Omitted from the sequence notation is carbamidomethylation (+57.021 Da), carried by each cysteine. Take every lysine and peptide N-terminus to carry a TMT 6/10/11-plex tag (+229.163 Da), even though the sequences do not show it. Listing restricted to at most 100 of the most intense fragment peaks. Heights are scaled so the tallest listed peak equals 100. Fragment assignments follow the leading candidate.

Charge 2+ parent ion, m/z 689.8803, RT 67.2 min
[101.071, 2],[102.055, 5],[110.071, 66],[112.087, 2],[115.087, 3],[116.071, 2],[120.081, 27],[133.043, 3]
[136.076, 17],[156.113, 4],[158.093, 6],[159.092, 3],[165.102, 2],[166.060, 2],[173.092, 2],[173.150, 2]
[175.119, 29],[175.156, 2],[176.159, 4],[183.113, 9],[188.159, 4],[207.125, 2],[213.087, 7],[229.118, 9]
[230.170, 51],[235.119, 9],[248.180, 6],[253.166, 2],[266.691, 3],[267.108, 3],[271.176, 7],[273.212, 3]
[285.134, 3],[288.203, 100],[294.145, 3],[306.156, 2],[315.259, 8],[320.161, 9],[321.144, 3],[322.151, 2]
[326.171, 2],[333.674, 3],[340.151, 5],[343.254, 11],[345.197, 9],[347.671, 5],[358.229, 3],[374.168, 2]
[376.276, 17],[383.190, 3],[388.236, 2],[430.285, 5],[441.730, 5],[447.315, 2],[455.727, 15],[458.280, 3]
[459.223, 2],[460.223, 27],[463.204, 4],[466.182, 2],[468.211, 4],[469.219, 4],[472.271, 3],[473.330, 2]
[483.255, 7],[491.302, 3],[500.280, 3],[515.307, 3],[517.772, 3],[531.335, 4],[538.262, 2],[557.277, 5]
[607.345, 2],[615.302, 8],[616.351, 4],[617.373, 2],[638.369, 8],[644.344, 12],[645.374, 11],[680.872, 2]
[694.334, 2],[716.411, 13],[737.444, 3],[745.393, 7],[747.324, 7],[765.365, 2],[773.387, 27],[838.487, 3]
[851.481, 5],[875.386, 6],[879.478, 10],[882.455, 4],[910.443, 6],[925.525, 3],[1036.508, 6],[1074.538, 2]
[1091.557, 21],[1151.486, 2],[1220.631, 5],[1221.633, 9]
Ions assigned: {"175.119": "y1", "288.203": "y2", "500.280": "y4", "1036.508": "y9", "343.254": "b1", "430.285": "b2", "531.335": "b3", "645.374": "b4", "716.411": "b5", "879.478": "b6", "1091.557": "b8", "158.093": "y1-17", "271.176": "y2-17", "483.255": "y4-17", "1074.538": "b8-17", "315.259": "a1", "851.481": "a6", "680.872": "parent-18^2+", "326.171": "internal PDL", "374.168": "internal STNA", "112.087": "imm R-17", "136.076": "imm Y", "230.170": "intact tag"}
Peptide: LSTNAYPDLR
Probability: 0.99
Mods: only the fixed ones
Molecular formula: C58[13C]4H100N15[15N]O19
Calculated monoisotopic mass: 1377.7455 Da
Precursor neutral mass: 1377.746 Da
Order not shown by the fragments: P7-D8

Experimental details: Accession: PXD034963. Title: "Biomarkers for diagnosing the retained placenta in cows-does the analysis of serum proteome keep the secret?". The biological source of the sample is Bos taurus. Conditions of this sample: material: serum; time: 12-24 h after calving; mixed groups: retained placenta and physiologic puerperium samples plus pooled internal standard. enzyme=trypsin. Measurements were performed with Q Exactive as the instrument.